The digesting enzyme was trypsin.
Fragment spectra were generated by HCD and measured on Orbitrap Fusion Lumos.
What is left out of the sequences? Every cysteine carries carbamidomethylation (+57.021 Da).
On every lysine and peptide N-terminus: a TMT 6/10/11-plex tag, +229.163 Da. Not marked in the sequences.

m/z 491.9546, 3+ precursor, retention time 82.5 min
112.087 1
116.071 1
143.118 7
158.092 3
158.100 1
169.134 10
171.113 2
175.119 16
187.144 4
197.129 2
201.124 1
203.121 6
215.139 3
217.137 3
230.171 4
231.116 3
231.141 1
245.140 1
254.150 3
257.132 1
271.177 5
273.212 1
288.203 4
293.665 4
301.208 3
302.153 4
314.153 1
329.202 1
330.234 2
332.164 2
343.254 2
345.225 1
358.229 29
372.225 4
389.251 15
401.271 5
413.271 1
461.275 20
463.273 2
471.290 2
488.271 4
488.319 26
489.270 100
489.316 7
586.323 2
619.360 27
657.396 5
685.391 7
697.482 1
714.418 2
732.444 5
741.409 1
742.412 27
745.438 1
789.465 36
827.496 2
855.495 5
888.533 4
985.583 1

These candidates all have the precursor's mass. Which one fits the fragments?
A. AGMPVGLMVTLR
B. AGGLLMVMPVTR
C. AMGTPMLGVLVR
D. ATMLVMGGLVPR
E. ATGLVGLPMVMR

A

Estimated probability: 99%
Assignments:
| m/z | ion |
|---|---|
| 489.27 | b(3) |
| 789.47 | y(7) |
| 358.23 | b(2) |
| 619.36 | y(5) |
| 742.41 | b(6) |
| 488.32 | y(4) |
| 461.28 | a(3) |
| 175.12 | y(1) |
| 389.25 | y(3) |
| 169.13 | internal-PV-CO |
| 685.39 | b(5) |
| 143.12 | internal-GL-CO |
| 489.32 | y(4) M+1 |
| 203.12 | internal-MV-CO |
| 657.40 | a(5) |
| 732.44 | y(6) |
| 271.18 | y(2)-NH3 |
| 855.50 | b(7) |
| 372.23 | y(3)-NH3 |
| 230.17 | intact tag |
| 888.53 | y(8) |
| 302.15 | internal-GLM |
| 288.20 | y(2) |
| 187.14 | internal-TL-CO |
| 215.14 | internal-TL |
| 301.21 | b(1) |
| 158.09 | y(1)-NH3 |
| 231.12 | internal-MV |
| 254.15 | internal-PVG |
| 827.50 | a(7) |
| 586.32 | b(4) |
| 332.16 | internal-MVT |
| 171.11 | internal-GL |
| 714.42 | a(6) |
| 330.23 | a(2) |
| 197.13 | internal-PV |
| 471.29 | y(4)-NH3 |
| 112.09 | immonium R-NH3 |
| 314.15 | internal-MVT-H2O |
| 329.20 | y(9)+++ |
| 201.12 | internal-VT |
| 273.21 | a(1) |
| 985.58 | y(9) |